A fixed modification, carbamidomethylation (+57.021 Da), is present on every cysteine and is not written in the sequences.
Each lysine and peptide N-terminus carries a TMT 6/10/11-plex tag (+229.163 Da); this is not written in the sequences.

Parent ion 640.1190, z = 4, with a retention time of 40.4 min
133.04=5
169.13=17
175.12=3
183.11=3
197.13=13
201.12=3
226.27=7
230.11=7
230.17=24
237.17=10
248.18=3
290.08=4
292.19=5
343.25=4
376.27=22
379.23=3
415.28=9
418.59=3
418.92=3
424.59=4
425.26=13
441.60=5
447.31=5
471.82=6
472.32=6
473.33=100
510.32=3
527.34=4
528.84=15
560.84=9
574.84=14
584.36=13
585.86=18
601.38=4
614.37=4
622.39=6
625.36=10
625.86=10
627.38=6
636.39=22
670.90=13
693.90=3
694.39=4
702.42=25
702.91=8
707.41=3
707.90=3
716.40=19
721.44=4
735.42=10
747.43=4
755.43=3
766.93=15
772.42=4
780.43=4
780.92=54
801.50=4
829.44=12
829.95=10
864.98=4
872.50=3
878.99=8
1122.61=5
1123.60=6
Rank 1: IKELNNTCEPVVTQPK
Match confidence: near certain
PTMs: only the fixed ones | Precursor mass error: -3.3 ppm | Cleavages seen: 12 of 15 | From protein: Heat shock protein 105 kDa (HSPH1, Q92598) | Organism: Homo sapiens | Residues whose order the peaks leave open: K2-E3, P10-V11, V12-T13
Fragment assignments:
m/z 376.27: y(1)
m/z 473.33: y(2)
m/z 237.17: y(2)²⁺
m/z 601.38: y(3)
m/z 801.50: y(5)
m/z 343.25: b(1)
m/z 415.28: b(3)²⁺
m/z 471.82: b(4)²⁺
m/z 528.84: b(5)²⁺
m/z 585.86: b(6)²⁺
m/z 636.39: b(7)²⁺
m/z 716.40: b(8)²⁺
m/z 780.92: b(9)²⁺
m/z 878.99: b(11)²⁺
m/z 584.36: y(3)-NH3
m/z 627.38: b(7)-H2O²⁺
m/z 169.13: internal PV-CO
m/z 183.11: internal VT-H2O
m/z 197.13: internal PV
m/z 201.12: internal VT
m/z 230.11: internal TQ
m/z 290.08: internal CE
m/z 133.04: immonium C(cam)
m/z 230.17: tag ion
m/z 472.32: b(4)²⁺ 13C

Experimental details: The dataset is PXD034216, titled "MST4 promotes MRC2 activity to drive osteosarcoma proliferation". The sample derives from Homo sapiens. The sample: strain: SaOS-2; material: osteosarcoma cells; tmt mix: MST4 overexpression and empty vector control, three replicates each. Cleaved with trypsin. Which instrument and fragmentation? Orbitrap Fusion and HCD.